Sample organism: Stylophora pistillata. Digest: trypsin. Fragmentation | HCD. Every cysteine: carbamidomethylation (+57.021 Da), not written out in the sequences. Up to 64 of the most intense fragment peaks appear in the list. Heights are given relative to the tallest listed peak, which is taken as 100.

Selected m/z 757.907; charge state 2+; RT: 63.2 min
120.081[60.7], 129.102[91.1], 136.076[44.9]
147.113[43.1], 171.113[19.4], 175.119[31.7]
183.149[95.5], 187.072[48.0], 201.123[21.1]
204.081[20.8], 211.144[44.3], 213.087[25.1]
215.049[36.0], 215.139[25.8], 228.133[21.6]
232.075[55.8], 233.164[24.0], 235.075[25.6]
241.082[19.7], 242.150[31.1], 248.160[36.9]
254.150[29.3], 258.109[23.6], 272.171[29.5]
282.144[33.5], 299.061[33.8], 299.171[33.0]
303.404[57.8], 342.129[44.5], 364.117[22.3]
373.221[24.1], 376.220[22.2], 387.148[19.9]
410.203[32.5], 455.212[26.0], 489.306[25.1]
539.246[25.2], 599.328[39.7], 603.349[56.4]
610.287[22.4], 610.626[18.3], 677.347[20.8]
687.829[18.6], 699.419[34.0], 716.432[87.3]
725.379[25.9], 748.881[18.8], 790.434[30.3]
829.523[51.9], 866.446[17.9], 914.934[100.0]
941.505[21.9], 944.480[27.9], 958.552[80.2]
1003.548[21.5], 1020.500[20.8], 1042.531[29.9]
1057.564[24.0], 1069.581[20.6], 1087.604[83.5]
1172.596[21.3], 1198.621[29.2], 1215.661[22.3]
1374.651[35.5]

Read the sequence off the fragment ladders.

A precursor at m/z 757.907 with charge 2+ means a neutral mass of 1513.799 Da.

Series: y; read from: C-terminus; start: water plus a proton (19.018):
y1 147.113: +128.095 = K
y2 248.160: +101.047 = T
y3 376.220: +128.060 = Q
y4 489.306: +113.086 = L/I
y5 603.349: +114.043 = N
y6 716.432: +113.083 = L/I
y7 829.523: +113.091 = L/I
y8 958.552: +129.029 = E
y9 1087.604: +129.052 = E
y10 1215.661: +128.057 = Q
From the last y ion to the intact peptide (MH+): 299.15 = a mass that would fit L/I + W

Sequence with mass gaps: <gap 299.15>QEELLNLQTK. L = Leu or Ile.

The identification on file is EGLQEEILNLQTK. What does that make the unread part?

299.15 = EGL (calculated 299.148)
Total: 1513.799 Da calculated, 1513.799 Da from the precursor.

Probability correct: 0.99
Marked peaks: 147.11 is y1 +K, 248.16 is y2 +T, 376.22 is y3 +Q, 489.31 is y4 +L, 603.35 is y5 +N, 716.43 is y6 +L, 829.52 is y7 +I, 958.55 is y8 +E, 1087.60 is y9 +E, 1215.66 is y10 +Q, 187.07 is b2 +EG, 129.10 is y1-H2O, 1069.58 is y9-H2O, 1198.62 is y10-NH3, 599.33 is y10-H2O 2+, 282.14 is b3-H2O, 410.20 is b4-H2O, 539.25 is b5-H2O, 299.17 is GLQ internal